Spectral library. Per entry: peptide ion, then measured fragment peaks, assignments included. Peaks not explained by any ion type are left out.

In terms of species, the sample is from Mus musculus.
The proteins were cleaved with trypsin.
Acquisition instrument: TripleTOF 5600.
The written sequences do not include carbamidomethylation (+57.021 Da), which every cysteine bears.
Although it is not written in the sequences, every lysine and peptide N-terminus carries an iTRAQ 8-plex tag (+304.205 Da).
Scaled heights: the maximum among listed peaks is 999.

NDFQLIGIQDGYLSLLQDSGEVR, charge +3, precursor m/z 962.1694
136.077 238 Imm-Y
158.094 52 y1-NH3
171.113 55 int IG
175.120 222 y1
244.092 120 int QD
257.164 77 y2-NH3
274.105 51 int SGE
274.188 239 y2
301.116 108 int QDG
305.215 90 intact tag
419.255 130 b1
460.251 91 y4
534.279 451 b2
547.282 579 y5
653.357 61 a3
662.301 140 y6
681.348 333 b3
773.341 74 y7-NH3
781.417 90 a4
790.372 291 y7
791.389 71 b4-H2O
809.406 999 b4
894.494 209 a5
903.449 514 y8
904.480 77 b5-H2O
922.491 969 b5
1007.582 94 a6
1016.533 262 y9
1035.576 568 b6
1085.554 68 y10-H2O
1092.594 541 b7
1093.576 58 y20-H2O 2+
1103.573 681 y10
1205.675 277 b8
1216.663 267 y11
1436.719 136 y13
Probability correct: 99%